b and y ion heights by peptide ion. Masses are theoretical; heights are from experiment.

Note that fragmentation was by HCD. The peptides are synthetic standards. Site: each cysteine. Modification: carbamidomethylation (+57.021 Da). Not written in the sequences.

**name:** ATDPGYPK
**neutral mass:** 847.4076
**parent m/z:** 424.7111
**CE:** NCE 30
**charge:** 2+
m/z	相対強度 [%]	帰属
147.113	9	y1
173.092	18	b2
244.166	57	y2
281.155	24	y5++
288.119	1	b3
338.669	2	y6++
407.229	4	y3
464.250	10	y4
561.303	100	y5
676.330	20	y6
777.378	6	y7

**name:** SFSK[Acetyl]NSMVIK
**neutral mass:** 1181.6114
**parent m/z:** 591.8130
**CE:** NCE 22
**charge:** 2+
m/z	相対強度 [%]	帰属
147.113	36	y1
235.108	45	b2
260.197	23	y2
322.140	13	b3
359.265	6	y3
474.763	62	y8++
490.306	4	y4
492.245	10	b4
548.297	20	y9++
577.338	16	y5
691.381	57	y6
861.486	19	y7
923.429	4	b8
948.518	100	y8
1036.513	15	b9

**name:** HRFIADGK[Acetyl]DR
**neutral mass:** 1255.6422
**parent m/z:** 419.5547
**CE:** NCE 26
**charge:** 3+
m/z	相対強度 [%]	帰属
147.587	7	b2++
175.119	21	y1
221.121	23	b3++
230.629	2	y3++
259.140	10	y4++
277.664	50	b4++
290.146	20	y2
294.167	13	b2
313.182	59	b5++
316.654	3	y5++
352.172	2	y6++
370.696	77	b6++
399.206	2	b7++
441.236	21	b3
460.251	11	y3
517.273	93	y4
541.773	9	b9++
554.320	34	b4
560.299	38	y9++
625.357	14	b5
632.300	100	y5
703.337	55	y6
740.384	11	b6
816.421	2	y7
963.489	3	y8

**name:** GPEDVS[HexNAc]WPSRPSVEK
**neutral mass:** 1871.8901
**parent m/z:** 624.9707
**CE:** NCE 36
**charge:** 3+
m/z	相対強度 [%]	帰属
147.113	10	y1
155.081	26	b2
276.155	6	y2
284.124	15	b3
375.224	2	y3
399.151	27	b4
450.251	6	y8++
498.219	8	b5
543.291	3	y9++
559.309	9	y5
715.410	8	y6
802.442	7	y7
899.495	100	y8
1085.574	25	y9

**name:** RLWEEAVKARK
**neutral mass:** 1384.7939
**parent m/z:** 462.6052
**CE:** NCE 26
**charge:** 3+
m/z	相対強度 [%]	帰属
147.113	5	y1
251.677	25	y4++
270.192	5	b2
301.211	25	y5++
336.729	55	y6++
357.682	10	b5++
374.251	60	y3
393.201	10	b6++
401.251	50	y7++
456.272	20	b3
502.346	100	y4
585.314	65	b4
601.414	45	y5
615.354	10	y10++
620.352	10	b10++
672.452	20	y6
714.357	95	b5
785.394	75	b6
801.494	5	y7
884.462	40	b7

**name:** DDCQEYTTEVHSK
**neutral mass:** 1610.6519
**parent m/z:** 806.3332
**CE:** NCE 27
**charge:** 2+
m/z	相対強度 [%]	帰属
147.113	6	y1
231.061	13	b2
234.145	34	y2
371.204	54	y3
391.092	40	b3
470.272	26	y4
519.150	23	b4
599.315	20	y5
611.291	6	y10++
648.193	53	b5
691.306	54	y11++
700.362	42	y6
748.820	13	y12++
801.410	89	y7
811.256	16	b6
912.304	9	b7
964.473	100	y8
1013.352	2	b8
1093.516	70	y9
1142.394	4	b9
1221.575	26	y10
1241.463	4	b10
1378.522	10	b11
1381.605	3	y11
1465.554	3	b12

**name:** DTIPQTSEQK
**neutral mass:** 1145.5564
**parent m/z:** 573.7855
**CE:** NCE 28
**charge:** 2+
m/z	相対強度 [%]	帰属
147.113	3	y1
217.082	13	b2
330.166	1	b3
409.206	63	y7++
465.748	5	y8++
491.246	1	y4
592.294	6	y5
720.352	3	y6
817.405	100	y7
930.489	3	y8

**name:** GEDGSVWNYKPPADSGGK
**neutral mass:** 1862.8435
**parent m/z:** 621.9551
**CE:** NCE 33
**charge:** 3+
m/z	相対強度 [%]	帰属
147.113	8	y1
187.071	30	b2
204.134	3	y2
261.156	6	y3
302.098	5	b3
348.188	15	y4
364.682	5	y8++
428.730	2	y9++
463.215	3	y5
534.252	3	y6
567.283	5	y11++
631.305	15	y7
660.323	17	y12++
709.857	5	y13++
728.357	100	y8
753.373	3	y14++
781.884	5	y15++
839.397	15	y16++
856.452	14	y9
1019.516	8	y10
1133.559	9	y11
1319.638	4	y12

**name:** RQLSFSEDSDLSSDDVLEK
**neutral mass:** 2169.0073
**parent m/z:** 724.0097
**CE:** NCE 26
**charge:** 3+
m/z	相対強度 [%]	帰属
147.113	8	y1
276.155	9	y2
285.167	2	b2
389.239	8	y3
398.251	13	b3
482.230	9	b8++
485.283	10	b4
488.308	3	y4
503.259	5	y9++
525.746	12	b9++
583.260	28	b10++
603.335	5	y5
632.352	23	b5
639.802	10	b11++
683.318	9	b12++
718.362	31	y6
719.383	19	b6
805.394	42	y7
841.861	4	b15++
848.426	19	b7
892.426	100	y8
963.453	13	b8
1005.510	21	y9
1050.485	5	b9
1120.537	9	y10
1165.512	57	b10
1207.569	4	y11
1278.596	2	b11

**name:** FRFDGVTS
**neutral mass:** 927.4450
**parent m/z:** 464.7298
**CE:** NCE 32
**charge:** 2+
m/z	相対強度 [%]	帰属
106.050	36	y1
207.098	61	y2
304.177	6	b2
312.150	2	b5++
412.208	13	b7++
451.245	2	b3
566.272	34	b4
623.294	100	b5
722.362	95	b6
823.410	10	b7

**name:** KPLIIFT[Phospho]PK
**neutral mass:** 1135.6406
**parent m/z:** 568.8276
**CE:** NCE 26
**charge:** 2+
m/z	相対強度 [%]	帰属
147.113	12	y1
226.155	26	b2
244.166	100	y2
339.239	9	b3
425.180	5	y3
447.248	4	b7++
452.323	15	b4
504.780	45	y8++
565.407	5	b5
572.248	11	y4
685.332	25	y5
798.416	25	y6
893.490	7	b7
911.500	26	y7
1008.553	77	y8